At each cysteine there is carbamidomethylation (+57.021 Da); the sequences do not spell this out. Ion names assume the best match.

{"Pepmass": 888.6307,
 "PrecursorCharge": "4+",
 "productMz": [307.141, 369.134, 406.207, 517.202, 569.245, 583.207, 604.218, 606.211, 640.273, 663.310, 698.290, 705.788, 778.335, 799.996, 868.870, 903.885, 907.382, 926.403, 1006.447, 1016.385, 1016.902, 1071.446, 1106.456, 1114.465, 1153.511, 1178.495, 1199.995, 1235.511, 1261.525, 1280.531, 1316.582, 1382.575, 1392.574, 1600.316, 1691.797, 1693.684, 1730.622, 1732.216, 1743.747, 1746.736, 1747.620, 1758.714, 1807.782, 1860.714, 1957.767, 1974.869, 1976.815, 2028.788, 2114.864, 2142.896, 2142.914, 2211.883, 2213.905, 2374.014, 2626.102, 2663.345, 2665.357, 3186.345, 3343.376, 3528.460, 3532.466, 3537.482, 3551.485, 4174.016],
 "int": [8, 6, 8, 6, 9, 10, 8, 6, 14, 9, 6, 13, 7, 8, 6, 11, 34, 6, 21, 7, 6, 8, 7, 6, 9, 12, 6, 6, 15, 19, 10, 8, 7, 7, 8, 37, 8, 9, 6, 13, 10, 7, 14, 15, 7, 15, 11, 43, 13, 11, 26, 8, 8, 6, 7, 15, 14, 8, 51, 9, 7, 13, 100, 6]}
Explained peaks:
- y2, 307.14
- b3, 369.13
- y3, 406.21
- internal QEVC, 517.20
- b5, 569.25
- b15+++, 583.21
- b11++, 640.27
- y5, 663.31
- b6, 698.29
- b12++, 705.79
- y6, 778.34
- y7, 907.38
- b8, 926.40
- y8, 1006.45
- b19++, 1071.45
- y9, 1153.51
- b10, 1178.50
- b22++, 1200.00
- b11-H2O, 1261.53
- b12-H2O, 1392.57
- y15, 1691.80
- y30-NH3++, 1732.22
- b15, 1747.62
- b16, 1860.71
- b17, 1957.77
- b18, 2028.79
- y21, 2374.01
- y23, 2626.10
- y29, 3343.38
- precursor, 3551.49
Leading candidate: AHCLSEVEHDTMP(ox)ADLPAIAADFVEDQEVCK with a calcium ion in place of two protons (+37.947 Da) (unlocalised), probability 90%
Protein: Albumin (Alb, P07724); Residues: 311-341; Organism: Mus musculus; Neutral mass: 3550.494 Da

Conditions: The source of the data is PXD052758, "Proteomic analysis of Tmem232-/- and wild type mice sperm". Sample origin: Mus musculus. Recorded for this sample: material: sperm from caudal epididymis; time: 8 weeks old; multiplexed genotypes: Tmem232 knockout and wild type. Enzyme used for proteolysis: trypsin. The instrument was timsTOF Pro. The peak lists were processed by MaxQuant, which moves fragments of known charge to their 1+ m/z.